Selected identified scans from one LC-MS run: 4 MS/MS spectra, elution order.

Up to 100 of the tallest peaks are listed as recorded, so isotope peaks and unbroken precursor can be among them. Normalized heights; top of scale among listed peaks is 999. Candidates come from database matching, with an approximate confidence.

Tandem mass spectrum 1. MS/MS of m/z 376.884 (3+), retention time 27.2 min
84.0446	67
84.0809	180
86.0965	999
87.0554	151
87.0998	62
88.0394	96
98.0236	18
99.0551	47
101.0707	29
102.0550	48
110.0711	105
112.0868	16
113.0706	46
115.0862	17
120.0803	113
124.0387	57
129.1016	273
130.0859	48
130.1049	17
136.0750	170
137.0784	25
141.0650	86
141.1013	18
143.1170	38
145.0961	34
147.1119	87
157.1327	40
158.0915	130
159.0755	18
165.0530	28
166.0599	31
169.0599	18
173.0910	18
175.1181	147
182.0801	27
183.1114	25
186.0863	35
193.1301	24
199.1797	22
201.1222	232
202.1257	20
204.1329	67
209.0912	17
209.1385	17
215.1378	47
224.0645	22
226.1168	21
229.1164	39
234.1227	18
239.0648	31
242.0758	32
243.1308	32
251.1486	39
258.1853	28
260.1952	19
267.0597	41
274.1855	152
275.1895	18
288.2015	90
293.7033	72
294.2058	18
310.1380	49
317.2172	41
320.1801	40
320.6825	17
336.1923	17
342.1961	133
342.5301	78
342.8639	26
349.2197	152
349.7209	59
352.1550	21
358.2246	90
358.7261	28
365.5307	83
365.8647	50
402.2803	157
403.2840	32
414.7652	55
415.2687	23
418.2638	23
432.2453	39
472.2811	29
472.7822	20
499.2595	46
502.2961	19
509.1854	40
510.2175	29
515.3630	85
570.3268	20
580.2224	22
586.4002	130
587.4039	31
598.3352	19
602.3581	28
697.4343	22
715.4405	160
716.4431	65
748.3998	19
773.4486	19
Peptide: NADIEALKVR
Match confidence: high, 99%
Modifications: none
Formula: C48H85N15O16
Source protein: Serine hydroxymethyltransferase (PTTT1_LOCUS44092, A0A8J9TKJ8)
Precursor neutral mass: 1127.630 Da
Marked peaks:
84.0446 → immonium E-18
84.0809 → immonium K-17
86.0965 → immonium L/I
87.0554 → a1
87.0998 → immonium L/I 13C
88.0394 → immonium D
102.0550 → immonium E
112.0868 → immonium R-17
158.0915 → a2
169.0599 → b2-17
175.1181 → y1
186.0863 → b2
193.1301 → y3-17^2
201.1222 → internal DI-28
202.1257 → internal DI-28 13C
215.1378 → internal IE-28
229.1164 → internal DI
243.1308 → internal IE
258.1853 → y4^2
274.1855 → y2
275.1895 → y2 13C
293.7033 → y5^2
294.2058 → y5^2 13C
349.2197 → y6-18^2
349.7209 → y6-18^2 13C
358.2246 → y6^2
358.7261 → y6^2 13C
402.2803 → y3
403.2840 → y3 13C
414.7652 → y7^2
415.2687 → y7^2 13C
472.2811 → y8^2
472.7822 → y8^2 13C
515.3630 → y4
586.4002 → y5
587.4039 → y5 13C
697.4343 → y6-18
715.4405 → y6
716.4431 → y6 13C

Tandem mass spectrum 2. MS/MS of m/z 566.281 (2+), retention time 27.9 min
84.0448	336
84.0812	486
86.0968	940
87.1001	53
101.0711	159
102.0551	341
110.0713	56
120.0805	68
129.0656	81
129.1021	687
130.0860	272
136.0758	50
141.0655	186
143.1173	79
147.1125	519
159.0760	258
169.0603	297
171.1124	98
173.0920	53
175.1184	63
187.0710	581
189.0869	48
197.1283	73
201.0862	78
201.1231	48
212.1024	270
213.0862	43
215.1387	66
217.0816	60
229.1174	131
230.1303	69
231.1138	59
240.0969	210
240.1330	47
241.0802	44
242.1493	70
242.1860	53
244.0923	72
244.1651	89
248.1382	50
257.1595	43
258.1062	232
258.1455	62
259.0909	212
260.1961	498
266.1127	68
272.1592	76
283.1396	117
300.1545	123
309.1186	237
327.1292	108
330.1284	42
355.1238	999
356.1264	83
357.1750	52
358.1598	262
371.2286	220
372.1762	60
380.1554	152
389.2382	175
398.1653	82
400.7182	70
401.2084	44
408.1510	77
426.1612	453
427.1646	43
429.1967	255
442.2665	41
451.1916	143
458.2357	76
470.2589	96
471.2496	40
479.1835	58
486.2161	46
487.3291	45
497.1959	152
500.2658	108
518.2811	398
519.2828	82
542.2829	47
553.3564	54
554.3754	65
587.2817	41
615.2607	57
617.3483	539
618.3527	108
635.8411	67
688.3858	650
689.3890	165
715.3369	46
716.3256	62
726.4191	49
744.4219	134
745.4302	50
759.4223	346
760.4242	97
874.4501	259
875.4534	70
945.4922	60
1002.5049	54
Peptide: EGADAAVEEIK
Match confidence: high, 99%
Modifications: none
Formula: C47H78N12O20
Source protein: 3-oxoacyl-[acyl-carrier-protein] reductase (PTTT1_LOCUS8594, A0A8J9X0Q6)
Precursor neutral mass: 1130.547 Da
Marked peaks:
84.0448 → immonium E-18
84.0812 → immonium K-17
86.0968 → immonium L/I
87.1001 → immonium L/I 13C
101.0711 → internal GA-28
102.0551 → a1
129.0656 → internal GA
129.1021 → y1-18
130.0860 → y1-17
143.1173 → internal AV-28
147.1125 → y1
159.0760 → a2
169.0603 → b2-18
171.1124 → internal AV
187.0710 → b2
201.1231 → internal VE-28
229.1174 → internal VE
240.0969 → b3-18
241.0802 → internal EE-18
242.1493 → internal AAV
242.1860 → y2-18
244.0923 → internal GAD
258.1062 → b3
259.0909 → internal EE
260.1961 → y2
300.1545 → internal AVE
355.1238 → b4-18
356.1264 → b4-18 13C
357.1750 → internal DAAV
358.1598 → internal VEE
371.2286 → y3-18
372.1762 → internal EEI
389.2382 → y3
426.1612 → b5-18
427.1646 → b5-18 13C
429.1967 → internal AVEE
497.1959 → b6-18
500.2658 → y4-18
518.2811 → y4
519.2828 → y4 13C
617.3483 → y5
618.3527 → y5 13C
688.3858 → y6
689.3890 → y6 13C
759.4223 → y7
760.4242 → y7 13C
874.4501 → y8
875.4534 → y8 13C
945.4922 → y9
1002.5049 → y10

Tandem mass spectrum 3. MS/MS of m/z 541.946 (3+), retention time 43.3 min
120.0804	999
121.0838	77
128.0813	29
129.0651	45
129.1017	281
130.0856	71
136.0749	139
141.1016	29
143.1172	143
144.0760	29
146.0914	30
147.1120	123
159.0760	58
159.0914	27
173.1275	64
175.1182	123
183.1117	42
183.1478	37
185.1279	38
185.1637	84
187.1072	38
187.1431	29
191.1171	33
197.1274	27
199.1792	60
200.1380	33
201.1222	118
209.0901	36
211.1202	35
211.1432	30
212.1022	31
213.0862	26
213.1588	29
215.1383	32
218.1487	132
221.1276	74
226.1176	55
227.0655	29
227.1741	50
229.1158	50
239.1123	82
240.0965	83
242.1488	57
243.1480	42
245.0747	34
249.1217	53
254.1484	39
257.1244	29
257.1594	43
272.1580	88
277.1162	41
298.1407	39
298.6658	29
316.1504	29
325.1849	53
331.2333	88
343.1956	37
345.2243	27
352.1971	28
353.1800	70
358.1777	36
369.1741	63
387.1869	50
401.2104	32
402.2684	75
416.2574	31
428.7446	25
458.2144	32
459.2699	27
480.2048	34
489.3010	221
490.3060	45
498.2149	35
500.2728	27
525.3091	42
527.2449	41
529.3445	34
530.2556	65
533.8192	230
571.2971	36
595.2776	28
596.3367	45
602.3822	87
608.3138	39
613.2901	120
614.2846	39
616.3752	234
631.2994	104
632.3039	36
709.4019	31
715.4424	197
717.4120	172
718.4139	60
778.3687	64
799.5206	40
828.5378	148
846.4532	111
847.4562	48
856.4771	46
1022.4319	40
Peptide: NKGTETFEDISALAK
Match confidence: high, 99%
Modifications: none
Formula: C70H114N18O26
Source protein: Uncharacterized protein (PTTT1_LOCUS42390, A0A8J9T3K4)
Precursor neutral mass: 1622.816 Da
Marked peaks:
120.0804 → immonium F
121.0838 → immonium F 13C
129.1017 → y1-18
130.0856 → y1-17
147.1120 → y1
200.1380 → y2-18
201.1222 → y2-17
218.1487 → y2
226.1176 → b2-17
243.1480 → b2
254.1484 → internal ISA-18
272.1580 → internal ISA
316.1504 → b6^2
331.2333 → y3
343.1956 → internal SALA
387.1869 → internal DISA
401.2104 → b4
402.2684 → y4
489.3010 → y5
490.3060 → y5 13C
530.2556 → b5
602.3822 → y6
613.2901 → b6-18
614.2846 → b6-17
631.2994 → b6
632.3039 → b6 13C
717.4120 → y7
718.4139 → y7 13C
778.3687 → b7
846.4532 → y8
847.4562 → y8 13C
1022.4319 → b9

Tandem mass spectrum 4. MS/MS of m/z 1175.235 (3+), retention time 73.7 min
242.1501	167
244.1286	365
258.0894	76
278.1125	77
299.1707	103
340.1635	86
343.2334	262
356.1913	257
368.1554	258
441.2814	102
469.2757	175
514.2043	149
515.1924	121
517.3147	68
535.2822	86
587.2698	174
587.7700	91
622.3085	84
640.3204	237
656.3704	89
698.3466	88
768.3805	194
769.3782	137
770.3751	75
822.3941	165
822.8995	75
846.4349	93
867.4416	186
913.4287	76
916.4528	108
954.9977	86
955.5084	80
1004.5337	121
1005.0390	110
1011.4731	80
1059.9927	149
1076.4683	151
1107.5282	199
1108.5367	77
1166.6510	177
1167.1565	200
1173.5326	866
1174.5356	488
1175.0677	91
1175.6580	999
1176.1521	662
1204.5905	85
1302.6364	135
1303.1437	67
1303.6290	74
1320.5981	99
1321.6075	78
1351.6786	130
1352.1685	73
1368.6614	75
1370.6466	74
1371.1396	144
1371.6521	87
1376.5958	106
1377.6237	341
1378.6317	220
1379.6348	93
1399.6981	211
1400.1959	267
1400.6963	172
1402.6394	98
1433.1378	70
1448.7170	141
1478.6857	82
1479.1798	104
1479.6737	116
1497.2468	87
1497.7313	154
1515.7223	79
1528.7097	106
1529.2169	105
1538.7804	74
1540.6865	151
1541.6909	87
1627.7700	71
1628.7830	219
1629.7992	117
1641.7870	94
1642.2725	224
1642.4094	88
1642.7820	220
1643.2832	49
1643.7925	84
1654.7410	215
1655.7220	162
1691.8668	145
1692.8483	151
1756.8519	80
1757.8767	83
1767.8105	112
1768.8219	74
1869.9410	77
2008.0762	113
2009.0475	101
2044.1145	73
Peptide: QQQM(ox)PPPPPPSNTSTLDPEKTYQDLEAWLAK
Match confidence: fairly high, 90%
Modifications: oxidation on M4
Formula: C156H239N39O52S
Source protein: Serine/threonine-protein phosphatase (PTTT1_LOCUS21611, A0A8J9SLC9)
Precursor neutral mass: 3522.683 Da
Marked peaks:
368.1554 → b3-17
514.2043 → b4-18
515.1924 → b4-17
517.3147 → y4
846.4349 → y14^2
1302.6364 → y23^2
1303.1437 → y23^2 13C
1399.6981 → y25^2
1400.1959 → y25^2 13C
1400.6963 → y25^2 13C2
1691.8668 → y14

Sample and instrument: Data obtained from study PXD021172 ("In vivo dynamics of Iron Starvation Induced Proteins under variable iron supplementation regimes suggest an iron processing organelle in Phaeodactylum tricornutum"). The origin of the sample is Phaeodactylum tricornutum. Cells grown in Mf medium, then 3 days iron-deficient ± 1 µM Ga(III)-DFCH; sonication with digitonin, acetone precipitation, trypsin digestion, ZipTip desalting; nanoLC C18 50 cm, 2 h gradient, Q Exactive Plus, HCD Top20 DDA. The sample: material: cells. For digestion, trypsin was used. Recorded on Q Exactive Plus.